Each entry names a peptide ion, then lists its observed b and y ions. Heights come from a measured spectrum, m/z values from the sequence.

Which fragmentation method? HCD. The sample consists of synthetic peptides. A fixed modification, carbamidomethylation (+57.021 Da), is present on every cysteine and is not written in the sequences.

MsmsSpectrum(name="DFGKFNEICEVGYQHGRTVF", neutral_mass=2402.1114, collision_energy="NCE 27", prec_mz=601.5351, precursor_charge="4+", data=[(166.086,280,"y1"),(263.103,120,"b2"),(265.155,10,"y2"),(419.690,70,"b7(2+)"),(484.894,170,"y12(3+)"),(504.257,20,"y8(2+)"),(522.589,40,"y13(3+)"),(532.767,170,"y9(2+)"),(579.325,100,"y5"),(582.301,210,"y10(2+)"),(646.823,220,"y11(2+)"),(709.330,90,"b6"),(714.346,440,"y18(3+)"),(716.384,80,"y6"),(726.838,999,"y12(2+)"),(763.369,30,"y19(3+)"),(783.380,110,"y13(2+)"),(838.373,380,"b7"),(844.442,40,"y7"),(951.457,50,"b8"),(978.457,40,"y16(2+)"),(1064.527,50,"y9")])

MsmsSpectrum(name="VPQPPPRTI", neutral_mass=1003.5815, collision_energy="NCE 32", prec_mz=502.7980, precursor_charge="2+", data=[(197.128,70,"b2"),(292.182,40,"y5(2+)"),(325.187,60,"b3"),(340.708,220,"y6(2+)"),(453.264,90,"y8(2+)"),(486.303,60,"y4"),(583.356,170,"y5"),(680.409,999,"y6"),(808.468,100,"y7"),(905.520,30,"y8")])

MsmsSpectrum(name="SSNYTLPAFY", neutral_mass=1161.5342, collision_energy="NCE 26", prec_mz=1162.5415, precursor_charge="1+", data=[(289.114,20,"b3"),(329.150,160,"y2"),(400.187,20,"y3"),(452.178,40,"b4"),(497.239,999,"y4"),(553.225,70,"b5"),(610.324,120,"y5"),(666.309,170,"b6"),(763.362,10,"b7"),(834.399,30,"b8"),(981.468,40,"b9")])

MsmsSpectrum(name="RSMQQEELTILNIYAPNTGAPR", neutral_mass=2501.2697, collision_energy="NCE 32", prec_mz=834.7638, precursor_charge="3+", data=[(175.119,70,"y1"),(272.172,110,"y2"),(356.690,60,"y7(2+)"),(400.230,40,"y4"),(445.195,100,"b7(2+)"),(501.278,40,"y5"),(503.239,50,"b4"),(552.261,210,"b9(2+)"),(608.803,40,"b10(2+)"),(615.321,40,"y6"),(631.298,70,"b5"),(665.345,40,"b11(2+)"),(712.374,589,"y7"),(760.341,100,"b6"),(778.909,60,"b13(2+)"),(783.411,440,"y8"),(889.383,220,"b7"),(946.474,999,"y9"),(1002.467,110,"b8"),(1059.558,190,"y10"),(1103.515,260,"b9"),(1173.601,300,"y11"),(1216.599,250,"b10"),(1286.685,80,"y12"),(1329.683,70,"b11"),(1443.726,130,"b12"),(1556.810,40,"b13")])

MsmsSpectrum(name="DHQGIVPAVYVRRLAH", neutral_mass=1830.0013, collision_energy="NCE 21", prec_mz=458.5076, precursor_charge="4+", data=[(253.093,30,"b2"),(276.132,20,"b5(2+)"),(325.666,40,"b6(2+)"),(381.152,10,"b3"),(394.568,370,"y10(3+)"),(427.591,20,"y11(3+)"),(438.173,40,"b4"),(507.304,20,"y8(2+)"),(526.979,10,"y14(3+)"),(542.822,50,"y9(2+)"),(551.257,340,"b5"),(591.349,999,"y10(2+)"),(640.883,40,"y11(2+)"),(650.326,90,"b6")])